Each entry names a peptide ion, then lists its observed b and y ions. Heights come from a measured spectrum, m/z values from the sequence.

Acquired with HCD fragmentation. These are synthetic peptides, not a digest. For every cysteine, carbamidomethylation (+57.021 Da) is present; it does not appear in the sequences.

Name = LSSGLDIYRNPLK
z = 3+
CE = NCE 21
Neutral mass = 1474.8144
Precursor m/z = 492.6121
#MZ|rel_int|assignment
147.1128|100|y1
201.1234|1600|b2
452.2742|200|y7^2
509.7876|200|y8^2
566.3297|200|y9^2
594.8404|900|y10^2
638.3564|10000|y11^2
681.8724|8501|y12^2

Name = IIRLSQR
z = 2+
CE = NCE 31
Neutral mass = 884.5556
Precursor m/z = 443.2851
#MZ|rel_int|assignment
175.1190|10000|y1
227.1754|2299|b2
303.1775|460|y2
330.2010|2069|y5^2
356.2292|115|b6^2
383.2765|3103|b3
386.7430|2299|y6^2
390.2096|2874|y3
496.3606|920|b4
503.2936|7471|y4
583.3926|1840|b5
659.3947|575|y5
711.4512|5518|b6

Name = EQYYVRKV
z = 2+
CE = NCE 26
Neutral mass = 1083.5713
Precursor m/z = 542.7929
#MZ|rel_int|assignment
246.1812|357|y2
258.1085|3394|b2
332.7107|357|y5^2
402.2823|2142|y3
414.2423|1608|y6^2
421.1718|714|b3
478.2716|1250|y7^2
484.2534|2322|b7^2
501.3507|3035|y4
664.4141|5356|y5
827.4774|10000|y6
839.4046|357|b6
967.4996|357|b7

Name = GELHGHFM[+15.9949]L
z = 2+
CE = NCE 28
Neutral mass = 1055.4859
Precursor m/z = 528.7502
#MZ|rel_int|assignment
132.1019|200|y1
187.0713|1899|b2
279.1373|2500|y2
300.1554|400|b3
316.1510|400|b6^2
379.1761|2700|y6^2
389.6852|4399|b7^2
426.2057|1500|y3
435.7182|3401|y7^2
437.2143|1400|b4
463.2029|10000|b8^2
494.2358|600|b5
500.2395|300|y8^2
563.2646|500|y4
620.2861|2600|y5
631.2947|3000|b6
757.3450|2600|y6
778.3631|2300|b7
870.4291|800|y7
925.3985|300|b8

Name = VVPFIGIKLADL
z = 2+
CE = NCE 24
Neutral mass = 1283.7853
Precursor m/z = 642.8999
#MZ|rel_int|assignment
199.1441|600|b2
247.1288|200|y2
543.8315|10000|y10^2
556.3494|100|b5
559.3450|200|y5
593.3657|100|y11^2
729.4505|600|y7
842.5346|400|y8
989.6030|100|y9
1086.6558|900|y10

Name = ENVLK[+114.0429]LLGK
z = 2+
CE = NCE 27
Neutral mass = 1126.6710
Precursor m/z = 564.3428
#MZ|rel_int|assignment
147.1128|1200|y1
204.1343|8398|y2
244.0928|5298|b2
317.2183|3701|y3
343.1612|3501|b3
393.2658|1200|y6^2
430.3024|6499|y4
442.8000|1500|y7^2
456.2453|500|b4
499.8215|900|y8^2
672.4403|8999|y5
698.3832|600|b5
785.5244|10000|y6
811.4672|500|b6
884.5928|4299|y7
924.5513|1300|b7
981.5728|300|b8
998.6357|200|y8

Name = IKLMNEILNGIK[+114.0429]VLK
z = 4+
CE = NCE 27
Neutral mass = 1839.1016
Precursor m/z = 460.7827
#MZ|rel_int|assignment
147.1128|3899|y1
242.1863|1500|b2
260.1969|2800|y2
301.2052|600|y4^2
355.2704|700|b3
359.2653|2700|y3
365.2018|2400|b6^2
386.2580|1100|y6^2
443.2794|1801|y7^2
499.8215|3301|y8^2
556.3635|1000|y9^2
563.8181|1600|b10^2
601.4032|10000|y4
714.4872|900|y5
729.3964|7002|b6
771.5087|5000|y6
842.4804|3201|b7
885.5516|3701|y7
955.5645|1000|b8
998.6357|900|y8

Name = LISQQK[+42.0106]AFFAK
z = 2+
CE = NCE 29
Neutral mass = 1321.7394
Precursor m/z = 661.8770
#MZ|rel_int|assignment
147.1128|1100|y1
218.1499|1300|y2
227.1754|2600|b2
314.2074|500|b3
365.2183|1500|y3
441.2476|300|y7^2
505.2769|400|y8^2
512.2867|1600|y4
548.7929|2100|y9^2
570.3246|200|b5
583.3239|2000|y5
605.3350|500|y10^2
740.4301|100|b6
753.4294|2300|y6
811.4672|100|b7
881.4880|3101|y7
958.5356|100|b8
1009.5466|1100|y8
1096.5786|10000|y9
1209.6626|400|y10